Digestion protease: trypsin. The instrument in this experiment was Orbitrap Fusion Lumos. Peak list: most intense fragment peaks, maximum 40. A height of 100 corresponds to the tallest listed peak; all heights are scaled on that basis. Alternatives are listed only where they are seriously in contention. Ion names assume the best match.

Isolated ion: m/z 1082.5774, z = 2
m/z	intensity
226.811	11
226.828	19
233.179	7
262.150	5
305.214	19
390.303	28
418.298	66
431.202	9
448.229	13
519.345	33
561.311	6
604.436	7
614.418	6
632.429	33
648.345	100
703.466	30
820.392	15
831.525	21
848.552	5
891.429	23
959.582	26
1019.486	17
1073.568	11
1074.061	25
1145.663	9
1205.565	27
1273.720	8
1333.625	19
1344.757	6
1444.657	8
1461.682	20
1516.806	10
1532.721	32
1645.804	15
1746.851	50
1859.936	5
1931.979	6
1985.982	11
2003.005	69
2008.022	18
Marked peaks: 262.15 [y2 +SR], 448.23 [y3 +W], 561.31 [y4 +I], 648.35 [y5 +S], 820.39 [y7 +GD], 891.43 [y8 +A], 1019.49 [y9 +Q], 1205.57 [y10 +W], 1333.63 [y11 +Q], 1461.68 [y12 +Q], 1532.72 [y13 +A], 1645.80 [y14 +L], 1746.85 [y15 +T], 418.30 [b1 +[+304.2071]-I], 519.35 [b2 +T], 632.43 [b3 +L], 703.47 [b4 +A], 831.53 [b5 +Q], 959.58 [b6 +Q], 1145.66 [b7 +W], 1273.72 [b8 +Q], 1344.76 [b9 +A], 1516.81 [b11 +GD], 431.20 [y3-17], 1444.66 [y12-17], 614.42 [b3-18], 390.30 [a1], 604.44 [a3], 1073.57 [precursor-18^2], 1074.06 [precursor-17^2], 305.21 [tag ion]
Top candidate: [+304.2071]-ITLAQQWQAGDSIWSR
Estimated confidence: 0.99
Alternative assignments: none in contention
Mods: a TMTpro tag on the N-terminus
Formula: C91[13C]7H151N25[15N]2O28
Theoretical neutral mass: 2163.1397 Da
Matched intensity: 82%
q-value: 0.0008
Observed mass: 2163.140 Da
Order taken from the database: G10-D11, S15-R16